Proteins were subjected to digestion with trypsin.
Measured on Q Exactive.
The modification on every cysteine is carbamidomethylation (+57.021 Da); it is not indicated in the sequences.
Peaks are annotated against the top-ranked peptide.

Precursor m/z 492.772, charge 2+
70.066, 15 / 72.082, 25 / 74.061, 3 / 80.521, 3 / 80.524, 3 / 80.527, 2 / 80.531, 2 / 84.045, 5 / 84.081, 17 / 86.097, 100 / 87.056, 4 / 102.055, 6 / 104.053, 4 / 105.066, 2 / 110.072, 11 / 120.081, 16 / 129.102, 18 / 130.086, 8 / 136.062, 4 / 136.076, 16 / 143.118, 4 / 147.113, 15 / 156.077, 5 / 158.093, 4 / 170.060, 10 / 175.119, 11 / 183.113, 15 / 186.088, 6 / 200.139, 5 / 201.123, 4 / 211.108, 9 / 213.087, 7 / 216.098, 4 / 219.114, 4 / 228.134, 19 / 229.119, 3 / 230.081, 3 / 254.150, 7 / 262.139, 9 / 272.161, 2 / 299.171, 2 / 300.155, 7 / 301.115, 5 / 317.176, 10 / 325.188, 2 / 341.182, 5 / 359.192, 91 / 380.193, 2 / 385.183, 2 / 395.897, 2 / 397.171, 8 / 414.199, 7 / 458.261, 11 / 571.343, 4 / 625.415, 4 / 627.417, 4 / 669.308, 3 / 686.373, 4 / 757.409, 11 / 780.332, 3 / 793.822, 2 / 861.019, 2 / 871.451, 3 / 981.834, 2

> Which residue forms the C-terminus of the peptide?
Lysine, i.e. K.

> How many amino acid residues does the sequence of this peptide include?
9 residues long.

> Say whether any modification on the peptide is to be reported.
Negative.

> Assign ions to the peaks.
70.066: immonium P
72.082: immonium V
84.081: immonium K-17
86.097: immonium L/I
87.056: immonium N
129.102: y(1)-18
130.086: y(1)-17
147.113: y(1)
158.093: internal-NA-28
186.088: internal-NA
200.139: a(2)
201.123: internal-DI-28
211.108: b(2)-17
213.087: internal-PD
228.134: b(2)
229.119: internal-DI
262.139: y(2)
299.171: b(3)
300.155: internal-ADI
301.115: internal-NAD
341.182: y(3)-18
359.192: y(3)
397.171: b(4)-17
414.199: b(4)
458.261: y(4)
571.343: y(5)
686.373: y(6)
757.409: y(7)
871.451: y(8)

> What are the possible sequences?
LNADIVPDK
Match probability: 99%

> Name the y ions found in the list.
y1, y2, y3, y4, y5, y6, y7 and y8.